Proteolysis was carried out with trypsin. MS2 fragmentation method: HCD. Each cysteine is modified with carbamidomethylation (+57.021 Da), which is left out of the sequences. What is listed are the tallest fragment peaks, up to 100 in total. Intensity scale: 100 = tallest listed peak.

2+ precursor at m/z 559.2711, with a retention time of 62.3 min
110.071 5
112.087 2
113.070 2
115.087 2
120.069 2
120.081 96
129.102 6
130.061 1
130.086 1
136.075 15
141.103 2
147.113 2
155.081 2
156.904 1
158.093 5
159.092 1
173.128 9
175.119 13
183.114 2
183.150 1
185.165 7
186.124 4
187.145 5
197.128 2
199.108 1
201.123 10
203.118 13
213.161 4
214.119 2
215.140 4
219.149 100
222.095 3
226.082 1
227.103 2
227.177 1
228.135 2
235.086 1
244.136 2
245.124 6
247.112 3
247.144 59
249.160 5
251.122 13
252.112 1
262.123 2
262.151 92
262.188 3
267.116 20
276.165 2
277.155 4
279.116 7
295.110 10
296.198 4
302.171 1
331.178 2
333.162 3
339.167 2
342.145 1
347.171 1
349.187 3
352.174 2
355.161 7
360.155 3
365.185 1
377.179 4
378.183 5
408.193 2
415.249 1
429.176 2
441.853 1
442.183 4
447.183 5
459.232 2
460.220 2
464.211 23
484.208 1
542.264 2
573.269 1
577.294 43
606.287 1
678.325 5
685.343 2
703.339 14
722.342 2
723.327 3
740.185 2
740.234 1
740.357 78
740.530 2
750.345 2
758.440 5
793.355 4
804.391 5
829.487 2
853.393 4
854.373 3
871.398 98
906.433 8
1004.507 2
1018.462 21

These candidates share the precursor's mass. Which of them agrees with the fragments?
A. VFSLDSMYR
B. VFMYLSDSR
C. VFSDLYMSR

VFMYLSDSR, choice B.

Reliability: 0.99
Matched peaks:
m/z 219.149: a2
m/z 871.398: y7
m/z 120.081: Imm-F
m/z 262.151: y2
m/z 740.357: y6
m/z 247.144: b2
m/z 577.294: y5
m/z 464.211: y4
m/z 1018.462: y8
m/z 267.116: int. MY-CO
m/z 136.075: Imm-Y
m/z 175.119: y1
m/z 251.122: int. FM-CO
m/z 295.110: int. MY
m/z 201.123: int. LS
m/z 173.128: int. LS-CO
m/z 279.116: int. FM
m/z 245.124: y2-NH3
m/z 378.183: b3
m/z 249.160: int. YL-CO
m/z 158.093: y1-NH3
m/z 447.183: y4-NH3
m/z 853.393: y7-H2O
m/z 377.179: y3
m/z 277.155: int. YL
m/z 360.155: y3-NH3
m/z 854.373: y7-NH3
m/z 723.327: y6-NH3
m/z 183.114: int. LS-H2O
m/z 112.087: Imm-R-NH3
m/z 722.342: y6-H2O
m/z 408.193: int. MYL